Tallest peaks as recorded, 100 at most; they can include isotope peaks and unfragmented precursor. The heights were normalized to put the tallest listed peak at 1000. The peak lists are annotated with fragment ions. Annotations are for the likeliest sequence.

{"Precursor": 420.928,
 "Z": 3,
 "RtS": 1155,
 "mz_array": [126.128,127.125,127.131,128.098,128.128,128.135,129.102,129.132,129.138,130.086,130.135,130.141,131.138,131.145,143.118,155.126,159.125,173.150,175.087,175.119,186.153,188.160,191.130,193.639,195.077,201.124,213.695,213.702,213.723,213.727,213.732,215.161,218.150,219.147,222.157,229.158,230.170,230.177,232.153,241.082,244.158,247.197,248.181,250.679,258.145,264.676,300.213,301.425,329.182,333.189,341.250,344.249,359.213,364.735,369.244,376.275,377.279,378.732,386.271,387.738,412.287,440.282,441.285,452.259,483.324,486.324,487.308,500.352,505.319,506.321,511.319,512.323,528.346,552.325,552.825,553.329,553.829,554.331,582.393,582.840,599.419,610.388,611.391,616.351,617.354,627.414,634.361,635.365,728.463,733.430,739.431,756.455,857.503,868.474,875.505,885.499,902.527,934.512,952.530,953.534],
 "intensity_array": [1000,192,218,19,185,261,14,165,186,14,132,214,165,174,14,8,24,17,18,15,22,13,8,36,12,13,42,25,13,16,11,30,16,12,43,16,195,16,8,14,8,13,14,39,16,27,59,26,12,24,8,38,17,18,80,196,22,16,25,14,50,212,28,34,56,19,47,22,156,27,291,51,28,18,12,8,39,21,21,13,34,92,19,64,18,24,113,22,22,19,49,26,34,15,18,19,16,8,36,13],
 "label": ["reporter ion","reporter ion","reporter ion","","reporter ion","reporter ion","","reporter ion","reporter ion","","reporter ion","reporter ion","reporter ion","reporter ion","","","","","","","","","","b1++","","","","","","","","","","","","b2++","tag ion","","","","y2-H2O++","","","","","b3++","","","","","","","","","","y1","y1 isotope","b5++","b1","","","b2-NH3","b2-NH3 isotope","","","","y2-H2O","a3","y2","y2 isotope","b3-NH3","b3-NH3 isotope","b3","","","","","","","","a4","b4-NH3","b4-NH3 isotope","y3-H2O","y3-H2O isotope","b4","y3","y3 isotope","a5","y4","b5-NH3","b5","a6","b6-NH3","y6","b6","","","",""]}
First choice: (tmt)-RAAVEEK(tmt)
Match probability: 99%
Mods: a TMT 6/10/11-plex tag on the N-terminus and a TMT 6/10/11-plex tag on K7
Chemical formula: C49[13C]8H99N13[15N]2O16
Calculated monoisotopic mass: 1259.7603 Da
Share of listed intensity explained: 80%
Cleavages seen: 6 of 6
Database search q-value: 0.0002
Neutral mass: 1259.762 Da

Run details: Species sampled: Mus musculus. Sample conditions: run type: fraction series; material: hippocampus; time: 12 months of age; extract: RIPA-insoluble fraction (8 M urea, 2% SDS); tmt mix: wild type and N40K transgenic; fraction: 35. Proteins were cut into peptides with trypsin. Tandem mass spectra were obtained on Q Exactive HF by means of HCD fragmentation.